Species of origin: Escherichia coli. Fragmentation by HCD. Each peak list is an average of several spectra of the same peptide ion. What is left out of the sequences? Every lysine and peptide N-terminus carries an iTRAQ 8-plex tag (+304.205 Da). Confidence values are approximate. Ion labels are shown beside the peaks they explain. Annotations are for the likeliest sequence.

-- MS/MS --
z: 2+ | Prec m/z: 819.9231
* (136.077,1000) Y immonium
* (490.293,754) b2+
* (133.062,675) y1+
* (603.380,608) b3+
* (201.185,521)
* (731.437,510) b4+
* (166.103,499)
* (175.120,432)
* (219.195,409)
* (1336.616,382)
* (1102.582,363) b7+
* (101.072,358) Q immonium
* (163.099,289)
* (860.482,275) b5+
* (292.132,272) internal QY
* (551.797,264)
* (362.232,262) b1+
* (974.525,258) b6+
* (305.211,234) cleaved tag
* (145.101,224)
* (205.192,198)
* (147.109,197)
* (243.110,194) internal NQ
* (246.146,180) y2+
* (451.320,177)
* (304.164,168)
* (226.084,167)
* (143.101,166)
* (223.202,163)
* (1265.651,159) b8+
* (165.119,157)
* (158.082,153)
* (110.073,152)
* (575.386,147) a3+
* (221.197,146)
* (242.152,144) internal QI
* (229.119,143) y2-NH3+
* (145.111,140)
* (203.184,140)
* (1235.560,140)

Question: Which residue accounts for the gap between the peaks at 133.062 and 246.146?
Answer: A difference of 113.084 is observed; it matches leucine or isoleucine (L/I), residue mass 113.084.

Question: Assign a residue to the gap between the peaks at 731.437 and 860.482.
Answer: Measured gap 129.045 versus residue mass 129.043: a match to glutamate (E).

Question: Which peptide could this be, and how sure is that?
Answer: GQIQENQYQLN
Estimated confidence: firm

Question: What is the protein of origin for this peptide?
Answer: Cell division coordinator CpoB (cpoB, P45955), residues 75 to 85.

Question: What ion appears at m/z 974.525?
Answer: The peak at m/z 974.525 is b6+: the first 6 residues (GQIQEN), charge 1+.